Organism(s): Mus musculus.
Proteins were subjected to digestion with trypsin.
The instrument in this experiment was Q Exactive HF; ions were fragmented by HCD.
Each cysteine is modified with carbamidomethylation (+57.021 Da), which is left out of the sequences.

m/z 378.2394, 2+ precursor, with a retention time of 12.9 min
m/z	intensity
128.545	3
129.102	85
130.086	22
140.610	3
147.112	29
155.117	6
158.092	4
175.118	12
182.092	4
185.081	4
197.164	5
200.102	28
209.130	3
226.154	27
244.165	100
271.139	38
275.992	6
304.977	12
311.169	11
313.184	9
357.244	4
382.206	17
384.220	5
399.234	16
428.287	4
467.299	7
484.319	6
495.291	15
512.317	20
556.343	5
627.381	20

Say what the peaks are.
129.102 -> y1-H2O+ | 130.086 -> y1-NH3+ | 147.112 -> y1+ | 200.102 -> AQ internal | 226.154 -> y2-H2O+ | 244.165 -> y2+ | 271.139 -> AQA internal | 311.169 -> b3-NH3+ | 313.184 -> QAL internal | 382.206 -> b4-NH3+ | 384.220 -> AQAL internal | 399.234 -> b4+ | 428.287 -> y4+ | 484.319 -> a5+ | 495.291 -> b5-NH3+ | 512.317 -> b5+ | 556.343 -> y5+ | 627.381 -> y6+

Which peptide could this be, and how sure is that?
KAQALPK, very high, 99%

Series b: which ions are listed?
b4 and b5.

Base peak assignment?
m/z 244.165: y2+, the last 2 residues (PK), charge 1+.

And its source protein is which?
Adenosine kinase (Adk, P55264), residues 263 to 269.